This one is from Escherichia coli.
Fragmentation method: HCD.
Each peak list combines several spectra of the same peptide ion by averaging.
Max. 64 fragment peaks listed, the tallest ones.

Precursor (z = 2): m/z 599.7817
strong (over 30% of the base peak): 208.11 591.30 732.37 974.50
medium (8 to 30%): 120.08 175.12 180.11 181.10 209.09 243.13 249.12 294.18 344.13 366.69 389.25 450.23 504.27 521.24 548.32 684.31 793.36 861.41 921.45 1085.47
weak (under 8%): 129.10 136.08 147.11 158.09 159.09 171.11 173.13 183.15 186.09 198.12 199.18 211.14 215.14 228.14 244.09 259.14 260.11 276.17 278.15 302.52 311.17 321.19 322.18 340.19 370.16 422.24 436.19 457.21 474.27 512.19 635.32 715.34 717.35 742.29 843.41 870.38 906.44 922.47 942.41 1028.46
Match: IGGTWYGGEMK
Certainty: 90%
Mods: none | Explained intensity: 11% | From protein: Phosphoenolpyruvate carboxykinase (ATP) (pckA, P22259) | Residues the ladder does not order: G7-E9
Explained peaks:
* 129.10 = y_1-H2O
* 136.08 = Imm-Y
* 147.11 = y_1
* 159.09 = Imm-W
* 171.11 = b_2
* 228.14 = b_3
* 278.15 = y_2
* 311.17 = b_4-H2O
* 521.24 = y_5
* 684.31 = y_6
* 870.38 = y_7
* 1028.46 = y_9
* 1085.47 = y_10